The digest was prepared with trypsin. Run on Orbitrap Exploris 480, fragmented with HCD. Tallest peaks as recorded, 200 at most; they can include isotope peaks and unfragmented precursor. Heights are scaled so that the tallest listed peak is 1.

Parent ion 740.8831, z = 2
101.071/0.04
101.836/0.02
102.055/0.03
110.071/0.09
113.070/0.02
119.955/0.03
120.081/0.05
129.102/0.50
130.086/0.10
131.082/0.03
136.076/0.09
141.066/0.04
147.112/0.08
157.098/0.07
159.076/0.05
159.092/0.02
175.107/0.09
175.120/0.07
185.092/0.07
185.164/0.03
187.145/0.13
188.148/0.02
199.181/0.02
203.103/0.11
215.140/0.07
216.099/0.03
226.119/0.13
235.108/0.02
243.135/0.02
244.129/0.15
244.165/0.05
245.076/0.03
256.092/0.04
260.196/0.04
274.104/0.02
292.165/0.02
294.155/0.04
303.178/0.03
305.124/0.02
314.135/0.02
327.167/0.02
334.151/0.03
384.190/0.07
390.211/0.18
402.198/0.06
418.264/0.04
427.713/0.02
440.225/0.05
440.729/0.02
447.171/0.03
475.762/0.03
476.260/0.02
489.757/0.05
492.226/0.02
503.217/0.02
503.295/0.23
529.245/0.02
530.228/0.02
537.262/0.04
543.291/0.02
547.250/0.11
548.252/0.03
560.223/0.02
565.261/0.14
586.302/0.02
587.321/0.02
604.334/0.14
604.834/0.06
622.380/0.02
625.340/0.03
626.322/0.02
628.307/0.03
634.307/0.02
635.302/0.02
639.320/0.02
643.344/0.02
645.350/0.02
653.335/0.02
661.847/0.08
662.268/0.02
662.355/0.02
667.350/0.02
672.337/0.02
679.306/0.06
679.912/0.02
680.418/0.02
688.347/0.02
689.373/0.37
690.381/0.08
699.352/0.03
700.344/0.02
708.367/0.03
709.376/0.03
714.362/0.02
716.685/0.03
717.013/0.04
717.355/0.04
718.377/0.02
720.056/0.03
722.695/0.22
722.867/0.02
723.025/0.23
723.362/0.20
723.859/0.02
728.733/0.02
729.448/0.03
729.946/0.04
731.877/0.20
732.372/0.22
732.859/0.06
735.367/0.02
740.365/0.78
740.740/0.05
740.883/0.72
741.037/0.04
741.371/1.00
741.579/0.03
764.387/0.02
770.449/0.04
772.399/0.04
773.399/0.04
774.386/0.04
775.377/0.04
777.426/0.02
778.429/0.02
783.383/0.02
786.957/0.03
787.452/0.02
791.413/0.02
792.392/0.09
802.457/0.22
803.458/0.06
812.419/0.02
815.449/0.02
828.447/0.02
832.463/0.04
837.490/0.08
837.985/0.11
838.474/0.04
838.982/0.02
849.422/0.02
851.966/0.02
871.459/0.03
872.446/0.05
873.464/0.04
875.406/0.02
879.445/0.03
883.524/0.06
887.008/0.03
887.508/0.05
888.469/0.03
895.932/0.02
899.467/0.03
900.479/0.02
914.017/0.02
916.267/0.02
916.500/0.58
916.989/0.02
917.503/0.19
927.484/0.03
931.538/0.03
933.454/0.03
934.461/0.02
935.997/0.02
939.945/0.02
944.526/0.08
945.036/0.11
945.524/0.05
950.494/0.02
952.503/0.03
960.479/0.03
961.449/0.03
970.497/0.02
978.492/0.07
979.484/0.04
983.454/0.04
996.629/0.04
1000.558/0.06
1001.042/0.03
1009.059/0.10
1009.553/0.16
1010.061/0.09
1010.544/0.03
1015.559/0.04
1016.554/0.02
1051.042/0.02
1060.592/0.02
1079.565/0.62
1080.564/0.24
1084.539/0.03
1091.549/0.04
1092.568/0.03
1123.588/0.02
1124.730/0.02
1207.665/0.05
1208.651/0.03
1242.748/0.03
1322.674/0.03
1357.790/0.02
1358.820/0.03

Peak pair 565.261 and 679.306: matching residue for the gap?
For a gap of 114.045, the match is asparagine (N), with residue mass 114.043.

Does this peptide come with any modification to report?
Modifications to report: none.

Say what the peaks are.
175.120 -> y1+, 303.178 -> y2+, 390.211 -> y3+, 503.295 -> y4+, 689.373 -> y5+, 802.457 -> y6+, 916.500 -> y7+, 1079.565 -> y8+, 1207.665 -> y9+, 604.334 -> y9++, 1322.674 -> y10+, 661.847 -> y10++, 159.076 -> b2+, 274.104 -> b3+, 402.198 -> b4+, 565.261 -> b5+, 679.306 -> b6+, 792.392 -> b7+, 1091.549 -> b9+, 899.467 -> y7-NH3+, 653.335 -> y10-NH3++, 141.066 -> b2-H2O+, 256.092 -> b3-H2O+, 384.190 -> b4-H2O+, 547.250 -> b5-H2O+, 774.386 -> b7-H2O+, 961.449 -> b8-NH3+, 131.082 -> a2+, 731.877 -> precursor-H2O++, 732.372 -> precursor-NH3++, 740.883 -> precursor++, 216.099 -> int(SQ), 244.129 -> int(DK), 292.165 -> int(KY), 101.071 -> immonium Q, 136.076 -> immonium Y, 159.092 -> immonium W, 548.252 -> b5-H2O+ iso1, 604.834 -> y9++ iso1, 690.381 -> y5+ iso1, 803.458 -> y6+ iso1, 917.503 -> y7+ iso1, 1080.564 -> y8+ iso1

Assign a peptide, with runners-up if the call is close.
GTDKYNLWLSQR
Probability correct: 99%